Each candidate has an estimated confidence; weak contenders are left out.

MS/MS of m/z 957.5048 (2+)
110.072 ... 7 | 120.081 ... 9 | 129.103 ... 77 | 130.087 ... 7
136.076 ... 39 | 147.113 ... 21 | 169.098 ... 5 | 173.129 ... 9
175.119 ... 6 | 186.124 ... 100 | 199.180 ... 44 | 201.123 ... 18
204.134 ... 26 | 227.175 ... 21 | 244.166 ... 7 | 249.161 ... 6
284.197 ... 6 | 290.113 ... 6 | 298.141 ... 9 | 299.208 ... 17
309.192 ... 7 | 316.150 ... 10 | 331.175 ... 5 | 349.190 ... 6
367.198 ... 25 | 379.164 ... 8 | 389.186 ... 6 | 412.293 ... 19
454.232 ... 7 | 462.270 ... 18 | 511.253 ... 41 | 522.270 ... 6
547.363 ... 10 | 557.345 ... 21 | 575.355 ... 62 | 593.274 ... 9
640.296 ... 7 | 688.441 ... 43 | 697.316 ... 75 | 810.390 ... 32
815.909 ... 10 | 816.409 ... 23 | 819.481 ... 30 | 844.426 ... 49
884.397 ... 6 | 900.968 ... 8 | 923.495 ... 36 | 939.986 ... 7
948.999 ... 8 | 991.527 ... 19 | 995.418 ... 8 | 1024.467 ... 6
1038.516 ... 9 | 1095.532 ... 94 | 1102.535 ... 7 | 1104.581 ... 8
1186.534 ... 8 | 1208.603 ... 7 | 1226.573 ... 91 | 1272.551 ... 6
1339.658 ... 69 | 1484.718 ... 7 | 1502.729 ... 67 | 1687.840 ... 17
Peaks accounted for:
m/z 147.113: y1 +K
m/z 204.134: y2 +G
m/z 367.198: y3 +Y
m/z 454.232: y4 +S
m/z 511.253: y5 +G
m/z 640.296: y6 +E
m/z 697.316: y7 +G
m/z 1038.516: y10 +DLL
m/z 1095.532: y11 +G
m/z 1226.573: y12 +M
m/z 1339.658: y13 +L
m/z 1502.729: y14 +Y
m/z 815.909: y15++ +K
m/z 1687.840: y16 +G
m/z 844.426: y16++
m/z 900.968: y17++ +I
m/z 227.175: b2 +LI
m/z 284.197: b3 +G
m/z 412.293: b4 +K
m/z 575.355: b5 +Y
m/z 688.441: b6 +L
m/z 819.481: b7 +M
m/z 991.527: b9 +GD
m/z 129.103: y1-H2O
m/z 130.087: y1-NH3
m/z 186.124: y2-H2O
m/z 349.190: y3-H2O
m/z 1484.718: y14-H2O
m/z 557.345: b5-H2O
m/z 199.180: a2
m/z 547.363: a5
m/z 948.999: prec-NH3++
m/z 299.208: internal-IGK
m/z 462.270: internal-IGKY
m/z 136.076: imm(Y)
Ranked matches:
- LIGKYLMGDLLGEGSYGK (secure)
PTMs: none | Calculated mass: 1912.9968 Da | Precursor mass error: -0.9 ppm | Explained intensity: 80% | Bonds covered: 16 of 17 | Protein: Serine/threonine-protein kinase STK11 (STK11, Q15831) | Taxon: Homo sapiens

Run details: The sample was taken from Homo sapiens. The enzyme used for digestion was trypsin. The data were collected using HCD fragmentation.